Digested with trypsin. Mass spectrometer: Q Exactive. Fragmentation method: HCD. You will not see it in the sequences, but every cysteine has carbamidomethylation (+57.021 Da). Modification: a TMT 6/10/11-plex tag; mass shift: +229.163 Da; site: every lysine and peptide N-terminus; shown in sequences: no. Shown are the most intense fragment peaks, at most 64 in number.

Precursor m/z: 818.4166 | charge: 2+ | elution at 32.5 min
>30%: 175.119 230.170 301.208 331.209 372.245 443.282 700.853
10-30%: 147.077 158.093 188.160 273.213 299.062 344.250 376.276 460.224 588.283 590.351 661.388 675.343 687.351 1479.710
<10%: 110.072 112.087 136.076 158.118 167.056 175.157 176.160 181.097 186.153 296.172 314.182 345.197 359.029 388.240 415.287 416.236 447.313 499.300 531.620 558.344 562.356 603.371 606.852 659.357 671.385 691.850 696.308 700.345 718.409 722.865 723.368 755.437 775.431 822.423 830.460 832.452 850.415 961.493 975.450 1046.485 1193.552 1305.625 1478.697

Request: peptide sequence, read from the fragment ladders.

Neutral mass 1634.819 Da (precursor m/z 818.4166, 2+).

y ladder, read from the C-terminal end, beginning with water plus a proton (19.018):
y1 175.119: +156.101 = R
y 331.209: +156.090 = a gap, perhaps R, or G + V
y 675.343: +344.134 = a gap that this step does not resolve
y 975.450: +300.107 = a gap, perhaps H + Y, or N + W
y 1046.485: +71.035 = A
y 1193.552: +147.067 = F
From the last y ion to the whole peptide (MH+): 442.27 = a gap, perhaps G + R, or N + V, after taking off the terminal +229.16

With a proton (1.007) as the starting point, the b ladder from the N-terminus reads:
b1 301.208: +300.201 = A with the terminal +229.16
b2 372.245: +71.037 = A
b3 443.282: +71.037 = A
b4 590.351: +147.069 = F
b5 661.388: +71.037 = A
b6 718.409: +57.021 = G
b7 775.431: +57.022 = G
b8 832.452: +57.021 = G
b9 961.493: +129.041 = E
b 1305.625: +344.132 = a gap that this step does not resolve
From the final b ion to the whole peptide (MH+ minus water): 312.19 = maybe R + R

That gives AAAFAGGGE[gap 344.132][gap 156.090]R; these steps do not settle the rest.

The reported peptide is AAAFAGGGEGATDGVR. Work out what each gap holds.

- GATD: calculated 344.133, observed 344.132
- GV: calculated 156.090, observed 156.090
The peptide's calculated mass is 1634.822 Da.

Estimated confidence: 99%
Fragment ions: y1 at 175.12 | y3 at 331.21 | y7 at 675.34 | y11 at 975.45 | y12 at 1046.49 | y13 at 1193.55 | b1 at 301.21 | b2 at 372.25 | b3 at 443.28 | b4 at 590.35 | b5 at 661.39 | b6 at 718.41 | b7 at 775.43 | b8 at 832.45 | b9 at 961.49 | b13 at 1305.63 | y1-NH3 at 158.09 | y3-NH3 at 314.18 | a1 at 273.21 | a2 at 344.25 | a3 at 415.29 | a4 at 562.36 | imm(R-NH3) at 112.09 | cleaved tag at 230.17